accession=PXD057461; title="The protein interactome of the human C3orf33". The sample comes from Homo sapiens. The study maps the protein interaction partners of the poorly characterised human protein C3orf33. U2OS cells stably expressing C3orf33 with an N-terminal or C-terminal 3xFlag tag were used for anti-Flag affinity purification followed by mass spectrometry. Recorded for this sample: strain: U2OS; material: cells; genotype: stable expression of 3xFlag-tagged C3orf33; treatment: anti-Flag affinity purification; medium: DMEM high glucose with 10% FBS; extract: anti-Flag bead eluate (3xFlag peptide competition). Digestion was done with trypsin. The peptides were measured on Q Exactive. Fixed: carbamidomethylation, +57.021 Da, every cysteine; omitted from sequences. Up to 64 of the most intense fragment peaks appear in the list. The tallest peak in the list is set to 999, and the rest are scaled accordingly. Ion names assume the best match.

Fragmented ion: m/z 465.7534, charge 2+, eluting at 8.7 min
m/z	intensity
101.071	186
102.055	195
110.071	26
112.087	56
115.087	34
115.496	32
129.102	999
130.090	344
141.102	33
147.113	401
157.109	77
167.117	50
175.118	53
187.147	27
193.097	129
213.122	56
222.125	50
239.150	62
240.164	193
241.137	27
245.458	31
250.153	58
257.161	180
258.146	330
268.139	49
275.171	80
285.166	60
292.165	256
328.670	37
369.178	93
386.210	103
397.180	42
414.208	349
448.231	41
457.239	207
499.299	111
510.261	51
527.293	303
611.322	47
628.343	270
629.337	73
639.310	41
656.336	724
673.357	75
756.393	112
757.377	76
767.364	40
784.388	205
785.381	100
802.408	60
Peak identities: 147.11 (y1 +K); 275.17 (y2 +Q); 285.17 (b2 +RQ); 414.21 (b3 +E); 527.29 (b4 +I); 656.34 (b5 +E); 328.67 (b5²⁺); 784.39 (b6 +Q); 129.10 (y1-H2O); 257.16 (y2-H2O); 258.15 (y2-NH3); 756.39 (y6-H2O); 757.38 (y6-NH3); 268.14 (b2-NH3); 397.18 (b3-NH3); 510.26 (b4-NH3); 639.31 (b5-NH3); 767.36 (b6-NH3); 386.21 (a3); 499.30 (a4); 628.34 (a5); 457.24 (prec-NH3²⁺); 101.07 (imm(Q)); 102.06 (imm(E)); 112.09 (imm(R-NH3))
Interpretation: RQEIEQK - 99%
Molecular formula: C38H67N13O14; Precursor error: -0.9 ppm; Intensity explained: 72%; Protein match: Pinin (PNN, Q9H307); Location: 170-176; Species: Homo sapiens; Measured neutral mass: 929.492 Da; Order not shown by the fragments: R1-Q2